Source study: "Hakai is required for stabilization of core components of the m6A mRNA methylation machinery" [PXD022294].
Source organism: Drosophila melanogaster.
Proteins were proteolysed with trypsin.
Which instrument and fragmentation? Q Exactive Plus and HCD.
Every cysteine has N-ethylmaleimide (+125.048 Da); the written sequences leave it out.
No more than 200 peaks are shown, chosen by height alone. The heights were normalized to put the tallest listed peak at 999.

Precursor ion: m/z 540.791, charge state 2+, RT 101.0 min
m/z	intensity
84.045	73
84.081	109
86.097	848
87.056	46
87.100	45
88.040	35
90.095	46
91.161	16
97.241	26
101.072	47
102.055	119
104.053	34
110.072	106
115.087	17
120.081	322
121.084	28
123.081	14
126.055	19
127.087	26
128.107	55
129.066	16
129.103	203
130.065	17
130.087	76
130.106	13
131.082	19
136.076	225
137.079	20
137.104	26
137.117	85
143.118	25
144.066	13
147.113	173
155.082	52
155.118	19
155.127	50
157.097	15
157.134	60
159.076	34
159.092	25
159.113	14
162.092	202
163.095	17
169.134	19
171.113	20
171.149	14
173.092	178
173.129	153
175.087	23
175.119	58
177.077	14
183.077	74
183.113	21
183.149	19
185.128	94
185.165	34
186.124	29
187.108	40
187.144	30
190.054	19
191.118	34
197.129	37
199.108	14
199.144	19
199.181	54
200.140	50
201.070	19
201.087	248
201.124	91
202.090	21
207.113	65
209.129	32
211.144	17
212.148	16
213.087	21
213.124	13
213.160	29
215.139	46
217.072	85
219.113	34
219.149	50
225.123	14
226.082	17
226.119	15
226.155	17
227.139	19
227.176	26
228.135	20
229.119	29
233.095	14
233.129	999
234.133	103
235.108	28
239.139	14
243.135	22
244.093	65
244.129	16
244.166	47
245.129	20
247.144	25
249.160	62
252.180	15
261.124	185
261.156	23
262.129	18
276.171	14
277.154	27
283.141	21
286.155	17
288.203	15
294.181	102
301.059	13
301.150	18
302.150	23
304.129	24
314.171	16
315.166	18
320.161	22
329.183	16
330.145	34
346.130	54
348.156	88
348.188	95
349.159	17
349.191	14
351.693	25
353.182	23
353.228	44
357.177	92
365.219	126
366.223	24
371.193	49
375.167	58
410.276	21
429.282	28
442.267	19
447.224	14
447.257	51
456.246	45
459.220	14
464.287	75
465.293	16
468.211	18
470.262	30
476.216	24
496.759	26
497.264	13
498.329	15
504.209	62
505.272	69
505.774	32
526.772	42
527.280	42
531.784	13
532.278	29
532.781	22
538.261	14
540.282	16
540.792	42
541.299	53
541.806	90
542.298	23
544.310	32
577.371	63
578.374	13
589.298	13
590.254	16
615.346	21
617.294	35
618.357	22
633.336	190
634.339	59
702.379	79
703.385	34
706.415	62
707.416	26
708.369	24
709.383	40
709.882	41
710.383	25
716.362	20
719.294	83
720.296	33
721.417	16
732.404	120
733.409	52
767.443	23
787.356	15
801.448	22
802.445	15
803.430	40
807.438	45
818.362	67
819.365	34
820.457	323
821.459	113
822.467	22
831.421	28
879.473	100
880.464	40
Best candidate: [+26.0157]-AYNELVAFK
Estimated confidence: fair, 80%
Could also be: none of these, speculative, 20%
Peak labels: 233.129 is a2; 86.097 is imm. L/I; 820.457 is y7; 120.081 is imm. F; 136.076 is imm. Y; 129.103 is y1-18; 261.124 is b2; 147.113 is y1; 365.219 is y3; 102.055 is imm. E; 821.459 is y7 M+1; 84.081 is imm. K-17; 234.133 is a2 M+1; 294.181 is y2; 348.188 is y3-17; 357.177 is internal NEL; 130.087 is y1-17; 464.287 is y4; 84.045 is imm. E-18; 244.093 is internal NE; 577.371 is y5; 504.209 is b4; 706.415 is y6; 375.167 is b3; 541.299 is precursor(2+) M+1; 447.257 is y4-17; 87.056 is imm. N; 215.139 is internal EL-28; 87.100 is imm. L/I M+1; 456.246 is internal NELV; 540.792 is precursor(2+); 803.430 is y7-17; 617.294 is b5; 219.113 is internal AF; 185.165 is internal LV-28; 191.118 is internal AF-28; 213.160 is internal LV; 532.278 is precursor-17(2+); 121.084 is imm. F M+1; 277.154 is y2-17; 707.416 is y6 M+1; 143.118 is internal VA-28; 366.223 is y3 M+1; 476.216 is a4; 243.135 is internal EL; 822.467 is y7 M+2; 532.781 is precursor-17(2+) M+1; 137.079 is imm. Y M+1; 716.362 is b6; 171.113 is internal VA; 262.129 is b2 M+1; 226.082 is internal NE-18; 465.293 is y4 M+1; 349.191 is y3-17 M+1; 276.171 is y2-18; 225.123 is internal EL-18; 589.298 is a5; 130.106 is y1-18 M+1; 531.784 is precursor-18(2+); 578.374 is y5 M+1